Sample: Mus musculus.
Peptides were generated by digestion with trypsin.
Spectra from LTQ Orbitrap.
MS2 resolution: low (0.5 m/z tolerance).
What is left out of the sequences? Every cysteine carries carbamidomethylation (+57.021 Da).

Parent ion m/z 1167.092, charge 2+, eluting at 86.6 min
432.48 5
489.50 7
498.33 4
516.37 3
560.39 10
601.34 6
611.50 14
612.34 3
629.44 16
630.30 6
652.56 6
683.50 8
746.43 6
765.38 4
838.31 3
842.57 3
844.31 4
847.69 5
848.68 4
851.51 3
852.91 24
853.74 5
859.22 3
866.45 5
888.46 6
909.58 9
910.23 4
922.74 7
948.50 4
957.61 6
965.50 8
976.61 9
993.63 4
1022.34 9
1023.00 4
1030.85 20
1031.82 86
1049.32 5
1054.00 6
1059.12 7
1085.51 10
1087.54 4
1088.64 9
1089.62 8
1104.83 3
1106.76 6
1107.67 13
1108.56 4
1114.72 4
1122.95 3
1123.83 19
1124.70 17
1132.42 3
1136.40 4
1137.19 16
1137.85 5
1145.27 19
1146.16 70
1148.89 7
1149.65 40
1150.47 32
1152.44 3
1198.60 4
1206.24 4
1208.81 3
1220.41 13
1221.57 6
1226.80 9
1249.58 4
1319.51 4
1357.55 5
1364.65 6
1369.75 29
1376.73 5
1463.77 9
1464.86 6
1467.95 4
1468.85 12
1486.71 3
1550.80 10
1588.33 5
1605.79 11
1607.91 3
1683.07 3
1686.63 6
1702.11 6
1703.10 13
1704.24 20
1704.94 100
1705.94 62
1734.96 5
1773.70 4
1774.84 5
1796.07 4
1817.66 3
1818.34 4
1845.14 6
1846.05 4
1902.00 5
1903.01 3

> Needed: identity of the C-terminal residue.
Arginine [R].

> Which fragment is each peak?
432.48 (y4) | 560.39 (y6) | 746.43 (y8) | 976.61 (y10) | 1107.67 (y11) | 1376.73 (y14) | 1463.77 (y15) | 1550.80 (y16) | 1607.91 (y17) | 1704.94 (y18) | 852.91 (y18 2+) | 909.58 (y19 2+) | 1031.82 (y21 2+) | 516.37 (b5) | 629.44 (b6) | 957.61 (b10) | 1226.80 (b13) | 1486.71 (b15) | 1902.00 (b20) | 498.33 (b5-H2O) | 611.50 (b6-H2O) | 1208.81 (b13-H2O) | 1468.85 (b15-H2O) | 601.34 (a6) | 842.57 (a9) | 612.34 (b6-H2O M+1) | 630.30 (b6 M+1) | 1108.56 (y11 M+1) | 1464.86 (y15 M+1) | 1705.94 (y18 M+1) | 1903.01 (b20 M+1)

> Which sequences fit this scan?
TGLPFLPGSSGVIMETGEAGPPGR(+6)
Reliability: 99%
Also possible: none

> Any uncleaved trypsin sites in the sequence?
None.

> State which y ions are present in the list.
y4, y6, y8, y10, y11, y14, y15, y16, y17, y18, y19 and y21.

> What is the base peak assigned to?
Ion: y18. m/z: 1704.94. Corresponds to the last 18 residues (PGSSGVIMETGEAGPPGR), charge 1+.